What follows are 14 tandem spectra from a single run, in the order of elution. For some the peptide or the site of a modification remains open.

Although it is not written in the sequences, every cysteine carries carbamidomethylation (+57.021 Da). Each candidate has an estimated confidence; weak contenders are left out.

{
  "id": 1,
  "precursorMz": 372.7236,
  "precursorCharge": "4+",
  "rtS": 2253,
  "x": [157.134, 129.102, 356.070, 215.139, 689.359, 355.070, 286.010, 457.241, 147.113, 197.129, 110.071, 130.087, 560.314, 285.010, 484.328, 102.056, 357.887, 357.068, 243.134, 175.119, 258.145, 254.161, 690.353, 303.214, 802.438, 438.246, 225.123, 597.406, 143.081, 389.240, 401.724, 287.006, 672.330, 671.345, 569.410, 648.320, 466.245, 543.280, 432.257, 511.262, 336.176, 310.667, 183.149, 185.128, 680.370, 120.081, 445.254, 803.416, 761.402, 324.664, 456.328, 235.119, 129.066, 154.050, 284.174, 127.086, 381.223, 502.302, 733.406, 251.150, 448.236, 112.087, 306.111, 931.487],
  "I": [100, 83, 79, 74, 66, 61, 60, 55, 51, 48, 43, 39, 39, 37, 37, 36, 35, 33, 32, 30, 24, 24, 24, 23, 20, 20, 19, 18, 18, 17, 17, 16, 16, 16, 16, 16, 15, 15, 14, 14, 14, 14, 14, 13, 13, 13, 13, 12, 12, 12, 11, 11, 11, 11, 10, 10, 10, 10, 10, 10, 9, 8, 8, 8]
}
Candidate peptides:
  RPQEHLKPILEK	99%
Precursor error: +2.2 ppm | Explained intensity: 24% | Backbone bonds with an ion: 7 of 11 | Order taken from the database: R1-P2, Q3-E4, P8-I9, L10-E11
Peak labels:
  147.113 y1 +K
  389.240 y3 +LE
  254.161 b2 +RP
  511.262 b4 +QE
  648.320 b5 +H
  324.664 b5^2
  761.402 b6 +L
  445.254 b7^2 +K
  129.102 y1-H2O
  130.087 y1-NH3
  258.145 y2-H2O
  733.406 a6
  102.056 immonium E
  110.071 immonium H
  112.087 immonium R-NH3
Another precursor seems to contribute: ALELEQERK, charge 3, m/z 372.54; its peaks: b2 185.128, y2 303.214, y3 432.257, y4 560.314, y5 689.359, y6 802.438, y7 931.487

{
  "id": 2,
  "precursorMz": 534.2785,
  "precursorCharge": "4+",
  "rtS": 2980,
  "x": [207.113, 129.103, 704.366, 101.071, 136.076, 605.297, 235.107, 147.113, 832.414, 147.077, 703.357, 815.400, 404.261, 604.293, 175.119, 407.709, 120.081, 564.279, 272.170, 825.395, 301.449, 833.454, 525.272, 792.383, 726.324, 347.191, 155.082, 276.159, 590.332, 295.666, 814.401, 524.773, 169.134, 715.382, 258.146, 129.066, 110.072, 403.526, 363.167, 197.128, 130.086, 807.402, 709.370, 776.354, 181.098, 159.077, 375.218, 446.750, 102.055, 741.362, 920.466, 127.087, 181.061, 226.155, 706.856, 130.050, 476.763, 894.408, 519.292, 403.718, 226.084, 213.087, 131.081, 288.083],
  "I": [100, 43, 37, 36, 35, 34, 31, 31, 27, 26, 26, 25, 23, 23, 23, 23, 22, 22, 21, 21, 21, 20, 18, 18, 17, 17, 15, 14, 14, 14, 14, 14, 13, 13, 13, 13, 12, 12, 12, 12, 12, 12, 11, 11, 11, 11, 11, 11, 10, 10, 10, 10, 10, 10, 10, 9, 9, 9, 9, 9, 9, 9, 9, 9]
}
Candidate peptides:
  QDGPVPKPHSVSLSDADTRK	90%
Precursor error: +1.6 ppm | Explained intensity: 24% | Backbone bonds with an ion: 7 of 19 | Order taken from the database: Q1-K7, P8-L13, T18-R19
Peak labels:
  147.113 y1 +K
  404.261 y3 +TR
  519.292 y4 +D
  590.332 y5 +A
  295.666 y5^2
  792.383 y7 +SD
  706.856 y13^2
  715.382 b14^2
  129.103 y1-H2O
  130.086 y1-NH3
  226.084 b2-H2O
  704.366 b7-H2O
  101.071 a1
  110.072 immonium H

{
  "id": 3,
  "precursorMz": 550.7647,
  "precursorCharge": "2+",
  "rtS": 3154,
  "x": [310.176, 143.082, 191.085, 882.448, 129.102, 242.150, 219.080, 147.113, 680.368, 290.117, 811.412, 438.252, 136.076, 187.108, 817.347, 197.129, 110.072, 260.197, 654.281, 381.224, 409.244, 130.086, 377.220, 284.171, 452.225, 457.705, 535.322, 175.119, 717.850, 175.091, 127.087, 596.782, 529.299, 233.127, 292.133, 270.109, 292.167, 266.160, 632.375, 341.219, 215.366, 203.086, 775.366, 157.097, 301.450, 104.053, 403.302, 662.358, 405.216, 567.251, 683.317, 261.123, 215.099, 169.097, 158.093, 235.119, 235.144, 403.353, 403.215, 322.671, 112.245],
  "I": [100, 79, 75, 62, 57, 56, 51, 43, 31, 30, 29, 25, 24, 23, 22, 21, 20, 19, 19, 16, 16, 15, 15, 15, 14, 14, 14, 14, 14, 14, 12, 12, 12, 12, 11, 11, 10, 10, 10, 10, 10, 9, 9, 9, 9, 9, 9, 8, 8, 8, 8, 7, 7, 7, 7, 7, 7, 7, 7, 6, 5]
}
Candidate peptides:
  SMAMELGPHK	99%
Precursor error: -0.5 ppm | Explained intensity: 42% | Backbone bonds with an ion: 7 of 9 | Order taken from the database: S1-M2, E5-L6
Peak labels:
  147.113 y1 +K
  284.171 y2 +H
  381.224 y3 +P
  438.252 y4 +G
  680.368 y6 +EL
  811.412 y7 +M
  882.448 y8 +A
  219.080 b2 +SM
  290.117 b3 +A
  817.347 b8
  129.102 y1-H2O
  130.086 y1-NH3
  266.160 y2-H2O
  662.358 y6-H2O
  191.085 a2
  104.053 immonium M
  110.072 immonium H

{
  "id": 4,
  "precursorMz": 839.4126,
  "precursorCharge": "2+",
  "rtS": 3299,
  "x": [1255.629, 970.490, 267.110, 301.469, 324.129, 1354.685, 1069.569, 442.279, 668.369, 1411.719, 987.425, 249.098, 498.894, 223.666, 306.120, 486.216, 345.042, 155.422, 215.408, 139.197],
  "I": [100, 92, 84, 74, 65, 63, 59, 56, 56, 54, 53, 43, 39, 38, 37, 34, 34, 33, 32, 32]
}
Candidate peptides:
  EHGVGEVSQSPEPGLR	90%
Precursor error: -0.7 ppm | Explained intensity: 66% | Backbone bonds with an ion: 7 of 15 | Order taken from the database: E1-H2, G5-E6, S8-S10, P11-E12, P13-R16
Peak labels:
  442.279 y4
  668.369 y6 +PE
  970.490 y9 +SQS
  1069.569 y10 +V
  1255.629 y12 +GE
  1354.685 y13 +V
  1411.719 y14 +G
  267.110 b2 +EH
  324.129 b3 +G
  249.098 b2-H2O
  306.120 b3-H2O

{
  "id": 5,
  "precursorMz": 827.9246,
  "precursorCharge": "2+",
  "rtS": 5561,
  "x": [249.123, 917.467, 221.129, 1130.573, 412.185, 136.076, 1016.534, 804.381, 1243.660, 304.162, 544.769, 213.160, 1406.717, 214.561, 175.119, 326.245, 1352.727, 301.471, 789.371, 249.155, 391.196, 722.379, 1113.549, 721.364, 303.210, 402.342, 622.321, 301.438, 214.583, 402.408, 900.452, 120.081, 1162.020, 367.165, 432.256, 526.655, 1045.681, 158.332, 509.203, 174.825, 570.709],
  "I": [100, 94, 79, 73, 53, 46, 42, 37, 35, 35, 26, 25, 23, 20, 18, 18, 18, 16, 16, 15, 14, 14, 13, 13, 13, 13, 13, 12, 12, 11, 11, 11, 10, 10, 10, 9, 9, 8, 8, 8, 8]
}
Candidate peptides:
  TFYLNVLNEEERK	98%
Precursor error: -1.0 ppm | Explained intensity: 66% | Backbone bonds with an ion: 8 of 12 | Order taken from the database: T1-F2, N8-E10, R12-K13
Peak labels:
  303.210 y2 +RK
  432.256 y3 +E
  804.381 y6 +NEE
  917.467 y7 +L
  1016.534 y8 +V
  1130.573 y9 +N
  1243.660 y10 +L
  1406.717 y11 +Y
  249.123 b2 +TF
  412.185 b3 +Y
  1113.549 y9-NH3
  221.129 a2
  213.160 VL internal
  391.196 YLN internal
  120.081 immonium F
  136.076 immonium Y

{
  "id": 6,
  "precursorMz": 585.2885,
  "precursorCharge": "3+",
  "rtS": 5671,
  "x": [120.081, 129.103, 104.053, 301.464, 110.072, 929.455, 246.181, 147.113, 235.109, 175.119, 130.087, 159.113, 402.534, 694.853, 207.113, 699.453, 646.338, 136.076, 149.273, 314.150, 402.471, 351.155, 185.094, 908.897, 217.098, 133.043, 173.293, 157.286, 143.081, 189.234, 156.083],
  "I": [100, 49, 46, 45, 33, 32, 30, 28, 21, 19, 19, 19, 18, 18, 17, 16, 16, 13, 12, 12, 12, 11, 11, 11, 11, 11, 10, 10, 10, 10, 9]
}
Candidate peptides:
  FSMPSFKGEGPEVDVK	90%
Precursor error: +2.5 ppm | Explained intensity: 59% | Backbone bonds with an ion: 6 of 15 | Order taken from the database: F1-S2, S5-K7, G8-D14
Peak labels:
  147.113 y1 +K
  246.181 y2 +V
  929.455 y9
  646.338 y12^2 +SFK
  694.853 y13^2 +P
  235.109 b2 +FS
  129.103 y1-H2O
  130.087 y1-NH3
  217.098 b2-H2O
  207.113 a2
  185.094 PS internal
  104.053 immonium M
  120.081 immonium F

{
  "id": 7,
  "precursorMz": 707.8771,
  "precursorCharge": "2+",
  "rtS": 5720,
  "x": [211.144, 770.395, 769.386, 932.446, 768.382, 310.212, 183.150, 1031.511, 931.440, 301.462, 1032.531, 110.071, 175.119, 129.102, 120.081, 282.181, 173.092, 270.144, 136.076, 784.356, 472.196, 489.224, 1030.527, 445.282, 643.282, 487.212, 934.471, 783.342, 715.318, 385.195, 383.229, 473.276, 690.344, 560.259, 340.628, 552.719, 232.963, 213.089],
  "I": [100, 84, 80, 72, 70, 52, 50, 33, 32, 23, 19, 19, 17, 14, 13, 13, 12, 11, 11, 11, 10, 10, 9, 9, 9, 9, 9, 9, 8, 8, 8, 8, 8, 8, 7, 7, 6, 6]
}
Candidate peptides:
  TAPLVYPLAPCGR	99%
Precursor error: -3.0 ppm | Explained intensity: 30% | Backbone bonds with an ion: 7 of 12 | Order taken from the database: T1-A2, V5-Y6, P7-L8, P10-G12
Peak labels:
  175.119 y1 +R
  489.224 y4 +PCG
  560.259 y5 +A
  770.395 y7 +PL
  1032.531 y9 +VY
  173.092 b2 +TA
  270.144 b3 +P
  383.229 b4 +L
  472.196 y4-NH3
  282.181 APL internal
  310.212 PLV internal
  473.276 PLVY internal
  136.076 immonium Y

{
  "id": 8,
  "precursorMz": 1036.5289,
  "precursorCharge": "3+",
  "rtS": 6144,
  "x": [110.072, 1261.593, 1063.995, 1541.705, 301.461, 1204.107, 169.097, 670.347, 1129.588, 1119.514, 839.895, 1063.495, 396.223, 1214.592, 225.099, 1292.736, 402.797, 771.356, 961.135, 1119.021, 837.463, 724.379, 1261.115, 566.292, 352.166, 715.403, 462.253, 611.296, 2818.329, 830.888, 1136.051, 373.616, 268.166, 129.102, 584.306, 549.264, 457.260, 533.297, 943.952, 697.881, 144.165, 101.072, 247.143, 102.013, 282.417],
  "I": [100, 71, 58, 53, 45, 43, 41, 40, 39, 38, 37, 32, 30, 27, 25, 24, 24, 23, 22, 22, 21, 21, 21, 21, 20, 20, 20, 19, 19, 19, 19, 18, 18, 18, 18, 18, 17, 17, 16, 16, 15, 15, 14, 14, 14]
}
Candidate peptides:
  LLSHCLLVTLAAHHPDDFNPSVHASLDK	90%
Precursor error: -0.3 ppm | Explained intensity: 39% | Backbone bonds with an ion: 11 of 27 | Order taken from the database: S3-C5, V8-A11, P15-V22, S25-K28
Peak labels:
  462.253 y4
  533.297 y5 +A
  670.347 y6 +H
  1541.705 y14
  771.356 y14^2
  839.895 y15^2 +H
  943.952 y17^2 +AH
  1136.051 y21^2
  961.135 y26^3
  611.296 b5
  724.379 b6 +L
  837.463 b7 +L
  1292.736 b12
  715.403 b13^2 +H
  129.102 y1-H2O
  830.888 y15-H2O^2
  110.072 immonium H

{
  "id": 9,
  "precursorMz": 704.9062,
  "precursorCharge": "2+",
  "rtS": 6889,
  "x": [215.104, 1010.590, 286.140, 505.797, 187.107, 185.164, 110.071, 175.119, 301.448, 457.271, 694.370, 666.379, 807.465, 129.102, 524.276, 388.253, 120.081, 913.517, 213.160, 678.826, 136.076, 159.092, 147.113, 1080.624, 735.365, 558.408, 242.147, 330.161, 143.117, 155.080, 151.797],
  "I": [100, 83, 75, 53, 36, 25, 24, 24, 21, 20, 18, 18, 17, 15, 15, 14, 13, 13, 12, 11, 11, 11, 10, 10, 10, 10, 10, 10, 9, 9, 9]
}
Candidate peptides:
  DVALPPETVVALGK	90%
Precursor error: +0.4 ppm | Explained intensity: 57% | Backbone bonds with an ion: 6 of 13 | Order taken from the database: D1-V2, P6-V10, A11-G13
Peak labels:
  147.113 y1 +K
  388.253 y4 +ALG
  457.271 y9^2
  1010.590 y10 +P
  505.797 y10^2
  215.104 b2 +DV
  286.140 b3 +A
  129.102 y1-H2O
  187.107 a2

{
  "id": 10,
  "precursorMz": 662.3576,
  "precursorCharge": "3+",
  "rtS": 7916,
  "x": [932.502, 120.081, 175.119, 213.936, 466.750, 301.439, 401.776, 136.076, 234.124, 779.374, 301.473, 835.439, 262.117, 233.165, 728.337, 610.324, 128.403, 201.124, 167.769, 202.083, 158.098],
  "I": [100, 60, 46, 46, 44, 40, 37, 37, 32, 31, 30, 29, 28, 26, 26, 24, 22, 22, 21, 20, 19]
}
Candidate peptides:
  QAGDWAVLVLPPQPSPGPR	90%
Precursor error: -1.0 ppm | Explained intensity: 36% | Backbone bonds with an ion: 5 of 18 | Order taken from the database: Q1-V7, L8-L10, P12-Q13, P14-P18
Peak labels:
  175.119 y1 +R
  610.324 y6
  835.439 y8 +PQ
  932.502 y9 +P
  466.750 y9^2
  728.337 b7

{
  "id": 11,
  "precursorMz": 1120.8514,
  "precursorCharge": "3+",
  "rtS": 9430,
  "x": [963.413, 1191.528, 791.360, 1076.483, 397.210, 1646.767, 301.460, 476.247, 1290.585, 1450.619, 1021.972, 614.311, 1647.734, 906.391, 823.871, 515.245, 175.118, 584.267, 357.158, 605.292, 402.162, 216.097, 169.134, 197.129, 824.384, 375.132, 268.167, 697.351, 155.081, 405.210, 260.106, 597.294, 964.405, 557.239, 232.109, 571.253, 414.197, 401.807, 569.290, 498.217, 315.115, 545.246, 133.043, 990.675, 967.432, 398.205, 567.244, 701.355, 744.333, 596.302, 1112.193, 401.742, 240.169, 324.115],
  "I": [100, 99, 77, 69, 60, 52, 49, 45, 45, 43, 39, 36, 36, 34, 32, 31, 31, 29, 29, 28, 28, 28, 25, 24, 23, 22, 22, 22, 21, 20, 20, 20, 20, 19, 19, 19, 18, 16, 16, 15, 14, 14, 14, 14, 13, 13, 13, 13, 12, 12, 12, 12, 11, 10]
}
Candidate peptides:
  TNADLVSLSQECPGIEPVCVDLGDWEATER	99%
Precursor error: +1.1 ppm | Explained intensity: 76% | Backbone bonds with an ion: 18 of 29 | Order taken from the database: T1-N2, A3-D4, L8-C12, P13-E16, P17-V18, T28-E29
Peak labels:
  175.118 y1 +R
  405.210 y3 +TE
  476.247 y4 +A
  605.292 y5 +E
  791.360 y6 +W
  906.391 y7 +D
  963.413 y8 +G
  1076.483 y9 +L
  1191.528 y10 +D
  1290.585 y11 +V
  1450.619 y12 +C
  1646.767 y14 +PV
  823.871 y14^2
  1021.972 y18^2
  216.097 b2 +TN
  402.162 b4 +AD
  515.245 b5 +L
  614.311 b6 +V
  701.355 b7 +S
  498.217 b5-NH3
  596.302 b6-H2O
  597.294 b6-NH3
  155.081 PG internal
  169.134 PV-CO internal
  197.129 PV internal
  232.109 VC-CO internal
  260.106 VC internal
  268.167 PGI internal
  357.158 PVC internal
  375.132 CVD internal
  397.210 PGIE internal
  414.197 NADL internal
  571.253 PVCVD internal
  133.043 immonium C(cam)

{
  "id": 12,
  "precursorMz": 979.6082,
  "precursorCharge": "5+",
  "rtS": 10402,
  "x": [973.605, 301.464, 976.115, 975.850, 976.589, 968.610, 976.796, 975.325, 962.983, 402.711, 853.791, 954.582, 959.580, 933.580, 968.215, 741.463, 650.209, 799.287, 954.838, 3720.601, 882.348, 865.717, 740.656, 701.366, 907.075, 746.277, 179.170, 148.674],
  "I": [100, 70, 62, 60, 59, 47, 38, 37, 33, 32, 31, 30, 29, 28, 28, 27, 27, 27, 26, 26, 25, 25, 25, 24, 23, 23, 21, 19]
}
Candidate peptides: unidentified

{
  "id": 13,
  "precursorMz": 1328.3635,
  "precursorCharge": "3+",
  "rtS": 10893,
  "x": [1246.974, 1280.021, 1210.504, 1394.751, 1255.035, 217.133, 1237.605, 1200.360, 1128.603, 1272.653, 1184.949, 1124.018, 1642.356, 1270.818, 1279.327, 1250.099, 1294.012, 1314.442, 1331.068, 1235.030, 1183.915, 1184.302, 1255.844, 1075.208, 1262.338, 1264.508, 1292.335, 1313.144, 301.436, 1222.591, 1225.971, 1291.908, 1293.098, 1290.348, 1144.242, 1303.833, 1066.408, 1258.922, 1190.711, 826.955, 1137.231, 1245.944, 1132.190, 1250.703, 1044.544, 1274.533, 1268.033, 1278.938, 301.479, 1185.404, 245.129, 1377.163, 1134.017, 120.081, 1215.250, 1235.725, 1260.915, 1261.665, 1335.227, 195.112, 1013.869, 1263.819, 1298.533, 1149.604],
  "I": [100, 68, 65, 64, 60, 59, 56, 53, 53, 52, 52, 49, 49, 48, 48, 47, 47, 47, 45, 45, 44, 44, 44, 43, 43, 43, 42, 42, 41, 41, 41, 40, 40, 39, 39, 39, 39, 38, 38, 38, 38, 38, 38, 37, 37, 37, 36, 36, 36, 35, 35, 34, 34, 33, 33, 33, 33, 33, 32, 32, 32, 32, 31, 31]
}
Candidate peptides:
  FPPPNFPGPPFPPPIFPGPWFPPPPPFRPPPFGPPR	60%
Peak labels:
  826.955 y15^2
  1394.751 y25^2
  1642.356 y30^2
  245.129 b2 +FP
  217.133 a2
  120.081 immonium F

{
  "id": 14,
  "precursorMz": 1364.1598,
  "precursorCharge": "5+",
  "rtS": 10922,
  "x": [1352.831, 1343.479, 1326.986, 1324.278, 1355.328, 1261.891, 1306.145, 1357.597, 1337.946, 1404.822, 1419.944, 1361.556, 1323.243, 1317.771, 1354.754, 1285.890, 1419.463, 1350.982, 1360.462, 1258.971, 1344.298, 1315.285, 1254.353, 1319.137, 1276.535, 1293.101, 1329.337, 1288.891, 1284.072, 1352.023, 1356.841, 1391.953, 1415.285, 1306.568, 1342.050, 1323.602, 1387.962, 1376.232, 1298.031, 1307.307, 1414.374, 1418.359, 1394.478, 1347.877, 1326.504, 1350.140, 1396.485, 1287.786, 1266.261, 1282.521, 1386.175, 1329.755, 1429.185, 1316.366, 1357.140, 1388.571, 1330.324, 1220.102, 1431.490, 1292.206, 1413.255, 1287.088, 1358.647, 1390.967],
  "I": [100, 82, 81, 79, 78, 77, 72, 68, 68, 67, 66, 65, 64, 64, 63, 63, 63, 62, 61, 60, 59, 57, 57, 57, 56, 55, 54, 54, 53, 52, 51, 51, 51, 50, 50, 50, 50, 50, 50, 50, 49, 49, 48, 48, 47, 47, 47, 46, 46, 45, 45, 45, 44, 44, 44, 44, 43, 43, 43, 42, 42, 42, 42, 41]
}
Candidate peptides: unidentified

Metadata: This one is from Sus scrofa domesticus. Digest: trypsin. Instrument and fragmentation method: Q Exactive HF, HCD.